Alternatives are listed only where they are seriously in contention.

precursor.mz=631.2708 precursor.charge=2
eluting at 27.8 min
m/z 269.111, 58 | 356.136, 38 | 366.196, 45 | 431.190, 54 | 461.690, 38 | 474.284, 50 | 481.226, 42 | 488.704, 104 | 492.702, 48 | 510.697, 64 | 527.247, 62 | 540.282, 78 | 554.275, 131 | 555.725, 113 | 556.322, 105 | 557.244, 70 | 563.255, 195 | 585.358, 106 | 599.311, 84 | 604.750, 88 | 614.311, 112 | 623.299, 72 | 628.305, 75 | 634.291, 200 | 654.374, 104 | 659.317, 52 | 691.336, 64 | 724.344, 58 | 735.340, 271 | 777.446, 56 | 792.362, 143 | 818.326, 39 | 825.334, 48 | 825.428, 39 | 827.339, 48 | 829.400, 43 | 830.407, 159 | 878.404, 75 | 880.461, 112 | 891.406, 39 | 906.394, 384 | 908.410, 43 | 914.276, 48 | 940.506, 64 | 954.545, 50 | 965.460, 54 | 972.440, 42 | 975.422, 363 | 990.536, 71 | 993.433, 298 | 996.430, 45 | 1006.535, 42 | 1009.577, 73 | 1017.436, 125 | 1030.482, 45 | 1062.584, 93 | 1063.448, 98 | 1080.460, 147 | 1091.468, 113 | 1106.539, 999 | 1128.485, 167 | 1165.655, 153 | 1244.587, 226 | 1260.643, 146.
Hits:
1) RGSFDATGNSSY, probability 0.99
Modified residues: none
Calculated mass: 1260.5371 Da
Precursor mass error: -8.0 ppm
Matched intensity: 32%
Bonds covered: 7 of 11
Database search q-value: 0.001
Source protein: Desmoplakin (DSP, P15924)
Residues: 2847-2858
Precursor neutral mass: 1260.527 Da
Specificity: one end was not made by the enzyme
Fragment matches:
269.111 → y2
488.704 → b10-NH3^2
563.255 → b5
634.291 → b6
735.340 → b7
792.362 → b8
878.404 → a9
906.394 → b9
975.422 → b10-H2O
993.433 → b10
1063.448 → b11-NH3
1080.460 → b11

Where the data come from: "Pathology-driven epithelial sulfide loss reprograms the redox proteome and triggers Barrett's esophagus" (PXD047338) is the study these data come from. Organism(s): Homo sapiens. Sample conditions: material: esophageal biopsy. The proteins were cleaved with trypsin. The peptides were measured on timsTOF Pro 2.